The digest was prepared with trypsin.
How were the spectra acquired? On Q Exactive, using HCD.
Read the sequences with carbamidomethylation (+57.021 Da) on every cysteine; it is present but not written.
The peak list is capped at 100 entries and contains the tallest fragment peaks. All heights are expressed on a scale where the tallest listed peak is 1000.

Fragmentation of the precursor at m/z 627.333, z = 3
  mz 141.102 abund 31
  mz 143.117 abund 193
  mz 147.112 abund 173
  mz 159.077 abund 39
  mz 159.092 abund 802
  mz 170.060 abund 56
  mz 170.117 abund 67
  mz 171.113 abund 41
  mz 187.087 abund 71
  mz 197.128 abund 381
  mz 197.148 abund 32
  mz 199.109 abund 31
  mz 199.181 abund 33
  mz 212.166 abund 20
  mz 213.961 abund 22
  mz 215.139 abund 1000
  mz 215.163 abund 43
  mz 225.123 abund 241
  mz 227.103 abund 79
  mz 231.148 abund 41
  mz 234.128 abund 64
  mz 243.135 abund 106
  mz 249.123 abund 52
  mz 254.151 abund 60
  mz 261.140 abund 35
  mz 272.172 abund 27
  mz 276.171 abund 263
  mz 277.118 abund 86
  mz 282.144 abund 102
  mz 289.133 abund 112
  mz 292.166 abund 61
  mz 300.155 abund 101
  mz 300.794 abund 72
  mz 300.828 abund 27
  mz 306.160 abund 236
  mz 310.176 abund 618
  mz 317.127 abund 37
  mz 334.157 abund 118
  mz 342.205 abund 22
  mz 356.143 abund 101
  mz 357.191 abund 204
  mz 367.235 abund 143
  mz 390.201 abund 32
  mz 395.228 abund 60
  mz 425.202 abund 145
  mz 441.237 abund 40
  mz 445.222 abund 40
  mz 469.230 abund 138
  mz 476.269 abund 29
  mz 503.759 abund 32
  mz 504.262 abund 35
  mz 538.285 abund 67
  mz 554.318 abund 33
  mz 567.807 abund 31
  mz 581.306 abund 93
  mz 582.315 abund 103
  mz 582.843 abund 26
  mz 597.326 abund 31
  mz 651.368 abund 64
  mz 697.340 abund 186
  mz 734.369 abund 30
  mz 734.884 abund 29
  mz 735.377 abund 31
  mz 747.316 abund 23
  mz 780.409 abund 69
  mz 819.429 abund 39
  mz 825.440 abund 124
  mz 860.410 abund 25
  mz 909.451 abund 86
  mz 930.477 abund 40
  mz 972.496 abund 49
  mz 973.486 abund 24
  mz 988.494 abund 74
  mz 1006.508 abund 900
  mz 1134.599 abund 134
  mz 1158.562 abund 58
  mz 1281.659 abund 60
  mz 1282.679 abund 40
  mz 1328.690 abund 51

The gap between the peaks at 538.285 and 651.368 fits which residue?
For a gap of 113.083, the match is leucine or isoleucine (L/I), with residue mass 113.084.

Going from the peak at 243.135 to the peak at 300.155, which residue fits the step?
The gap comes to 57.020. The residue that fits is glycine (G), residue mass 57.021.

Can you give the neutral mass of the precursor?
Multiplying (m/z − 1.00728) by 3 gives a neutral mass of 1878.977 Da.

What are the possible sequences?
EIGLWFKPEELIDYK
Confidence: 0.99

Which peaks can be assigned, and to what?
a2 215.14 | y8 1006.51 | immonium W 159.09 | y2 310.18 | internal-FK 276.17 | b2-H2O 225.12 | internal-GLW 357.19 | internal-IG-CO 143.12 | internal-PEELID 697.34 | y1 147.11 | y3 425.20 | internal-PEEL 469.23 | y9 1134.60 | b2 243.14 | internal-PEELI 582.32 | b3-H2O 282.14 | b3 300.16 | internal-PEE 356.14 | b5-H2O 581.31 | y7 909.45 | internal-PE 227.10 | y8-H2O 988.49 | y6 780.41 | y4 538.29 | y5 651.37 | y2-H2O 292.17 | b4-H2O 395.23 | y10 1281.66 | internal-IG 171.11 | y13(2+) 819.43 | internal-GLWF 504.26 | y8(2+) 503.76 | y9(2+) 567.81 | internal-PE-CO 199.11 | y11(2+) 734.37

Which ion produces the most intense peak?
m/z: 215.139 | Ion: a2 | Description: the first 2 residues (EI), charge 1+, minus CO

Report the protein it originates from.
Nucleoside diphosphate kinase B (Nme2, P19804), residues 129 to 143 (other genes whose proteins hold it: 1).